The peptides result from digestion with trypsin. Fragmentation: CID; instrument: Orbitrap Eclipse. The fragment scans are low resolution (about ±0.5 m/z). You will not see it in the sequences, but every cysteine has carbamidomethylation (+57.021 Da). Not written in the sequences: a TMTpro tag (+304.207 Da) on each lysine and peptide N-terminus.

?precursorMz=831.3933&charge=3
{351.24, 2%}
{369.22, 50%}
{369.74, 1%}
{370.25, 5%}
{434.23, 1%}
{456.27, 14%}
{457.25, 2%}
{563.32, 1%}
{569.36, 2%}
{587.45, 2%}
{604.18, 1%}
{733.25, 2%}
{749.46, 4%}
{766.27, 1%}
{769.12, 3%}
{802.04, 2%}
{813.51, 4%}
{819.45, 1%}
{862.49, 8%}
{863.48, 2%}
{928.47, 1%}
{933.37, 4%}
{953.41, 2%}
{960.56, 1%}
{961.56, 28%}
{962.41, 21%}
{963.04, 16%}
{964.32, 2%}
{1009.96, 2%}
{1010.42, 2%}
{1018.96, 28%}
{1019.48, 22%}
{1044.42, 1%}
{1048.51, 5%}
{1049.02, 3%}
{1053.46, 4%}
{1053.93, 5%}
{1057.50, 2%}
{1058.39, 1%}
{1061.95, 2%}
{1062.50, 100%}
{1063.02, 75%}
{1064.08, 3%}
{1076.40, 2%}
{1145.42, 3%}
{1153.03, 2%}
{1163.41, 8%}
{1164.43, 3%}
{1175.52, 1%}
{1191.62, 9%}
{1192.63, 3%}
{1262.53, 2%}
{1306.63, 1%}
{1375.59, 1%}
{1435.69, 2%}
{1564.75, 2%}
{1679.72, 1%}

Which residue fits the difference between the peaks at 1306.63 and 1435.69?
Gap of 129.06 observed, consistent with residue mass 129.04 for glutamate (E).

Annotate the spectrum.
b15++ or b6 1062.50
y3 369.22
b14++ 1018.96
b5 961.56
y4 456.27
b7 1191.62
b4 862.49
b15-H2O++ 1053.46
y7 813.51
b3 749.46
b7 M+1 1192.63
y3-H2O 351.24
y5 569.36
y4 M+1 457.25
b10 1564.75
b9 1435.69
y9 1057.50
b4 M+1 863.48
b8 1306.63
y8 928.47
b2 563.32
y9 M+1 1058.39

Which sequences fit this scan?
EEWLVTEDEEDDELSPPR, 99%

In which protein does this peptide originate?
Enhanced intracellular survival protein (KY5_3702, A0A291QA97), residues 193 to 210.

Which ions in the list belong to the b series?
b2, b3, b4, b5, b7, b8, b9, b10 and b14.

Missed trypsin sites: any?
Missed sites: 0.

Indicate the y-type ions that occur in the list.
y3, y4, y5, y7, y8 and y9.